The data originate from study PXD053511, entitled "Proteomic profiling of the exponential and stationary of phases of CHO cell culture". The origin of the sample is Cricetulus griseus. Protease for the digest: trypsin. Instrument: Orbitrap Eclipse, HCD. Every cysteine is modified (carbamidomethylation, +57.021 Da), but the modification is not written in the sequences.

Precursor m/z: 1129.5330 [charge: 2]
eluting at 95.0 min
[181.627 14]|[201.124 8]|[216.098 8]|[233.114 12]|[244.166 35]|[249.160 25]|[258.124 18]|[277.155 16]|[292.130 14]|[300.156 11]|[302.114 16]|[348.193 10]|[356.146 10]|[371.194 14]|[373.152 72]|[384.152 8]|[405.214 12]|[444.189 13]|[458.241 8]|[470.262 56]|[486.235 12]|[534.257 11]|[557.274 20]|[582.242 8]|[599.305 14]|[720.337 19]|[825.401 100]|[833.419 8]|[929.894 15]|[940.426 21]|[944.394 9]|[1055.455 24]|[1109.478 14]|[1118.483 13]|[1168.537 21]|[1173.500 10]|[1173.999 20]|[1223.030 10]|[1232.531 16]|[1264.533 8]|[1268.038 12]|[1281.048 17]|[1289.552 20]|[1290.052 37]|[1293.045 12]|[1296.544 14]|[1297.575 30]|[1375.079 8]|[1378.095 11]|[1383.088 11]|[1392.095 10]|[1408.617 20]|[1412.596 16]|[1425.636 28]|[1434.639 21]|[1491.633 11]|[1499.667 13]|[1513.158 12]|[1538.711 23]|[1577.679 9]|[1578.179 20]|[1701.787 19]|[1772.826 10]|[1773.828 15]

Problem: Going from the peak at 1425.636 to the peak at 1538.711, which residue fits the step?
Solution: The spacing of 113.075 matches leucine or isoleucine (L/I), whose residue mass is 113.084.

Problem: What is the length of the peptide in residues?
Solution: The peptide is 19 residues long.

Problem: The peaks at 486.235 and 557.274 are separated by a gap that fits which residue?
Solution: For a gap of 71.039, the match is alanine (A), with residue mass 71.037.

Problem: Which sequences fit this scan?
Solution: AWDIAYLQEIDDPEEPEPK 99%

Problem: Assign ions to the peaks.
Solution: 244.166 y2, 470.262 y4, 599.305 y5, 825.401 y7, 940.426 y8, 1055.455 y9, 1168.537 y10, 1297.575 y11, 1425.636 y12, 1538.711 y13, 1701.787 y14, 1772.826 y15, 258.124 b2, 373.152 b3, 486.235 b4, 557.274 b5, 720.337 b6, 833.419 b7, 1408.617 y12-NH3, 458.241 a4, 249.160 int YL-CO, 277.155 int YL, 300.156 int DIA, 302.114 int WD, 348.193 int IAY, 356.146 int PEE, 371.194 int LQE, 405.214 int YLQ, 534.257 int YLQE, 582.242 int PEEPE, 1773.828 y15 13C

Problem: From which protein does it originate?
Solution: WD repeat-containing protein 3 (Wdr3, A0A061IKB4), residues 217 to 235 (other genes whose proteins hold it: 1).